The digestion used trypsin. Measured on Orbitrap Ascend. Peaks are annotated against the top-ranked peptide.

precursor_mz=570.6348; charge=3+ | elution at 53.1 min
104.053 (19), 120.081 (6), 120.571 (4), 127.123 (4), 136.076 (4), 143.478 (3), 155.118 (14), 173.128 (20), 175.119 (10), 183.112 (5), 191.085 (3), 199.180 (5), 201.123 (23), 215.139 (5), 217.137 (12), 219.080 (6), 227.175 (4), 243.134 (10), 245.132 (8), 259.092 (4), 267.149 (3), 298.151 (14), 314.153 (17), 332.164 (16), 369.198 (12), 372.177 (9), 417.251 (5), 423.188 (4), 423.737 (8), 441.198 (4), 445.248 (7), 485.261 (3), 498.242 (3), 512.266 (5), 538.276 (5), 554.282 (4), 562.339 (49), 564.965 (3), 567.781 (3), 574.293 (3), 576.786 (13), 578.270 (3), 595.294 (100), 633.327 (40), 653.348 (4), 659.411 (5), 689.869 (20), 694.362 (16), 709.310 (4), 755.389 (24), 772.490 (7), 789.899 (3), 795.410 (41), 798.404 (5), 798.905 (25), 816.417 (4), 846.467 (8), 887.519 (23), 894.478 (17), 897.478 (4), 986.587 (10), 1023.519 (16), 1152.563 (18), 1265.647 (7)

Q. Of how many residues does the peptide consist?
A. Residue count: 14.

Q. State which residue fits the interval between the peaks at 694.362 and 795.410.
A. A gap of 101.048 fits threonine (T), residue mass 101.048.

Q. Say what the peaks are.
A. {"175.119": "y1 +R", "369.198": "y2 +H(+57.02)", "498.242": "y3 +E", "595.294": "y4 +P", "298.151": "y4²⁺", "694.362": "y5 +V", "795.410": "y6 +T", "894.478": "y7 +V", "1023.519": "y8 +E", "512.266": "y8²⁺", "1152.563": "y9 +E", "576.786": "y9²⁺", "1265.647": "y10 +I", "633.327": "y10²⁺", "689.869": "y11²⁺ +I", "755.389": "y12²⁺ +M", "798.905": "y13²⁺ +S", "201.123": "b2 +LS", "332.164": "b3 +M", "445.248": "b4 +I", "816.417": "b7 +IEE", "578.270": "y4-NH3", "567.781": "y9-H2O²⁺", "789.899": "y13-H2O²⁺", "183.112": "b2-H2O", "314.153": "b3-H2O", "798.404": "b7-H2O", "897.478": "b8-H2O", "173.128": "a2", "417.251": "a4", "191.085": "int SM-CO", "199.180": "int II-CO", "215.139": "int IE-CO", "217.137": "int MI-CO", "219.080": "int SM", "227.175": "int II", "243.134": "int IE", "245.132": "int MI", "259.092": "int EE", "372.177": "int IEE", "485.261": "int IIEE", "104.053": "Imm-M"}

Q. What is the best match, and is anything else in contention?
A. LSMIIEEVTVPEH(+57.02)R
Posterior probability: 90%

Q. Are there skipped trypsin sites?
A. It has none.

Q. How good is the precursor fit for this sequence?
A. m/z (calc) = 570.6345; error = +0.4 ppm.

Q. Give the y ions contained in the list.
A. y1, y2, y3, y4, y5, y6, y7, y8, y9, y10, y11, y12 and y13.

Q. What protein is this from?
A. Condensin complex subunit capg-1 (capg-1, G5EFJ4), residues 140 to 153.